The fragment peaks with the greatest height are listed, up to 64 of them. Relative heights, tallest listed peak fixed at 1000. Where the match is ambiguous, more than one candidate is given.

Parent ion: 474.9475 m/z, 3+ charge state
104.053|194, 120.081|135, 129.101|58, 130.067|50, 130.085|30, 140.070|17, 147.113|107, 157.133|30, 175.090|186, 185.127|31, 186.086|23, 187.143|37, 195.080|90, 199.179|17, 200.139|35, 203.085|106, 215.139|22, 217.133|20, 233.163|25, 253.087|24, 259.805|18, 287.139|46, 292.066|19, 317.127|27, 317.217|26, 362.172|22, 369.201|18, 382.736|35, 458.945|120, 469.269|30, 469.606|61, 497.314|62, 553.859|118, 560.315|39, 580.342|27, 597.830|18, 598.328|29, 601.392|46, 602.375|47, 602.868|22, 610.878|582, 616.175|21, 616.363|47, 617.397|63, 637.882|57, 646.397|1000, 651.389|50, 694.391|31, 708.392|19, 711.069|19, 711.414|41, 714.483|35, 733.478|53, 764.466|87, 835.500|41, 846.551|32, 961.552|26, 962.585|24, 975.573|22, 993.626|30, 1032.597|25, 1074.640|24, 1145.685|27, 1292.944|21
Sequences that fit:
* MANLFIRFLGIK (confident, 99%)
Calculated monoisotopic mass: 1421.8217 Da
Precursor mass error: -0.7 ppm
Share of listed intensity explained: 64%
Backbone bonds with an ion: 8 of 11
Peak labels:
104.053|194 "immonium M", 120.081|135 "immonium F", 129.101|58 "y(1)-H2O", 130.067|50 "unassigned", 130.085|30 "y(1)-NH3", 140.070|17 "unassigned", 147.113|107 "y(1)", 157.133|30 "unassigned", 175.090|186 "a(2)", 185.127|31 "unassigned", 186.086|23 "int(AN)", 187.143|37 "unassigned", 195.080|90 "unassigned", 199.179|17 "unassigned", 200.139|35 "unassigned", 203.085|106 "b(2)", 215.139|22 "unassigned", 217.133|20 "unassigned", 233.163|25 "unassigned", 253.087|24 "unassigned", 259.805|18 "unassigned", 287.139|46 "unassigned", 292.066|19 "unassigned", 317.127|27 "b(3)", 317.217|26 "y(3)", 362.172|22 "unassigned", 369.201|18 "unassigned", 382.736|35 "unassigned", 458.945|120 "unassigned", 469.269|30 "prec-NH3³⁺", 469.606|61 "unassigned", 497.314|62 "y(8)²⁺", 553.859|118 "y(9)²⁺", 560.315|39 "unassigned", 580.342|27 "unassigned", 597.830|18 "unassigned", 598.328|29 "unassigned", 601.392|46 "unassigned", 602.375|47 "unassigned", 602.868|22 "unassigned", 610.878|582 "y(10)²⁺", 616.175|21 "unassigned", 616.363|47 "unassigned", 617.397|63 "unassigned", 637.882|57 "y(11)-NH3²⁺", 646.397|1000 "y(11)²⁺", 651.389|50 "unassigned", 694.391|31 "unassigned", 708.392|19 "unassigned", 711.069|19 "unassigned", 711.414|41 "unassigned", 714.483|35 "unassigned", 733.478|53 "y(6)", 764.466|87 "unassigned", 835.500|41 "unassigned", 846.551|32 "y(7)", 961.552|26 "unassigned", 962.585|24 "unassigned", 975.573|22 "unassigned", 993.626|30 "y(8)", 1032.597|25 "unassigned", 1074.640|24 "unassigned", 1145.685|27 "unassigned", 1292.944|21 "unassigned"

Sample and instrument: Recorded for this sample: run type: standard. Fragmentation = HCD. No biological sample was used; the peptides were synthesised.